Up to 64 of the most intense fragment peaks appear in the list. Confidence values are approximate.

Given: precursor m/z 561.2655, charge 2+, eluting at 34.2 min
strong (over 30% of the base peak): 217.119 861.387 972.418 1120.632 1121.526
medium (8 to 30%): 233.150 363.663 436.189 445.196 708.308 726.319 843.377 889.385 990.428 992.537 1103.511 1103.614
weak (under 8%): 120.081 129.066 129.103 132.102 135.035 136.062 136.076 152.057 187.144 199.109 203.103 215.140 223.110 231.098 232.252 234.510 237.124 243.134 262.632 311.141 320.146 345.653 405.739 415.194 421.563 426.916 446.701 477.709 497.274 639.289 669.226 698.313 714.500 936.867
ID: REEHSSYTL (0.99)
Modifications: none | Bond coverage: 5 of 8 | Protein: Desmoglein-2 (DSG2, Q14126) | Organism: Homo sapiens | Observed mass: 1120.516 Da | Residues whose order the peaks leave open: R1-E3, H4-S5
Ions assigned: 132.102 = y1, 136.076 = Y immonium, 215.140 = y2-H2O, 233.150 = y2, 311.141 = b5-H2O++, 320.146 = b5++, 363.663 = b6++, 415.194 = b3, 436.189 = b7-H2O++, 445.196 = b7++, 639.289 = b5, 708.308 = b6-H2O, 726.319 = b6, 861.387 = a7, 889.385 = b7, 972.418 = b8-H2O, 990.428 = b8, 1121.526 = p

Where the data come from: Sample organism: Homo sapiens. Sample conditions: material: primary tumor tissue (colon); clinical group: colorectal adenocarcinoma; extract: HLA class I peptides (W6/32 immunoprecipitation). Sample preparation did not include digestion with a protease. Spectrometer: Orbitrap Ascend.